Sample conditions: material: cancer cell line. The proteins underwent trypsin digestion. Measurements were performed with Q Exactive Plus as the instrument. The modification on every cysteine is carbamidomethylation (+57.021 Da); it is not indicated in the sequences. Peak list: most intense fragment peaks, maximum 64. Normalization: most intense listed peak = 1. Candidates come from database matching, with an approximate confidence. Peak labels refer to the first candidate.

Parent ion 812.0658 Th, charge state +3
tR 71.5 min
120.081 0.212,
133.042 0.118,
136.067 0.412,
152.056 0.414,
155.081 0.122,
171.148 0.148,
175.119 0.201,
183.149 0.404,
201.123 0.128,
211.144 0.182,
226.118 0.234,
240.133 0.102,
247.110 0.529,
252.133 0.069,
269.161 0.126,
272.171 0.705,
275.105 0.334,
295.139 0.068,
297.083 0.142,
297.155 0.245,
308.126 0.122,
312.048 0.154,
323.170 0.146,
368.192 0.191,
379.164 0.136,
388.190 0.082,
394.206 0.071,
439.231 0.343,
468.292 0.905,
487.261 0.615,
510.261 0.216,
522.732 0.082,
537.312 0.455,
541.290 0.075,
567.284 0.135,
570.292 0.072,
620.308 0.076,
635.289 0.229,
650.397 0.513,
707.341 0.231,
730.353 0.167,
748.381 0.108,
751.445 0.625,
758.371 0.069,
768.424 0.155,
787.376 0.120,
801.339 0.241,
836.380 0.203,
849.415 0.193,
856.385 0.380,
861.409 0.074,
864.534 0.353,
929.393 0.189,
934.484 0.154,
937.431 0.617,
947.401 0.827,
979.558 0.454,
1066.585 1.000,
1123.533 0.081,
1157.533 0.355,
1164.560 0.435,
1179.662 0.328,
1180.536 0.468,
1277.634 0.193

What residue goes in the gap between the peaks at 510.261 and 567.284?
The residue mass of glycine (G) is 57.021, which matches the gap of 57.023.

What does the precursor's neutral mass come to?
Using (m/z − 1.00728) × 3, the mass is 2433.176 Da.

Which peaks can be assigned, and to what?
mz,ion
133.042,C(cam) immonium
155.081,b2
175.119,y1
183.149,int(PL-CO)
201.123,int(LS)
211.144,int(PL)
226.118,b3
240.133,int(PAA)
269.161,y5-H3PO4++
272.171,y2
297.155,b4
368.192,b5
439.231,b6
468.292,y4
510.261,b7
537.312,y5-H3PO4
567.284,b8
635.289,y5
650.397,y6-H3PO4
730.353,b9
748.381,y6
751.445,y7-H3PO4
787.376,b10
849.415,y7
864.534,y8-H3PO4
929.393,b11-H2O
947.401,b11
979.558,y9-H3PO4
1066.585,y10-H3PO4
1157.533,b13
1164.560,y10
1179.662,y11-H3PO4
1277.634,y11

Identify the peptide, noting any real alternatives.
GPAAAAAGYGCPLLSDLTLS[Phospho]PVPR [99%]

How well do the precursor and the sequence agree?
The calculated m/z is 812.0661, so the error is -0.3 ppm.

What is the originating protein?
Transcription factor Gibbin (AHDC1, Q5TGY3), residues 1530 to 1553.

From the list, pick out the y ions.
y1, y2, y4, y5, y6, y7, y10 and y11.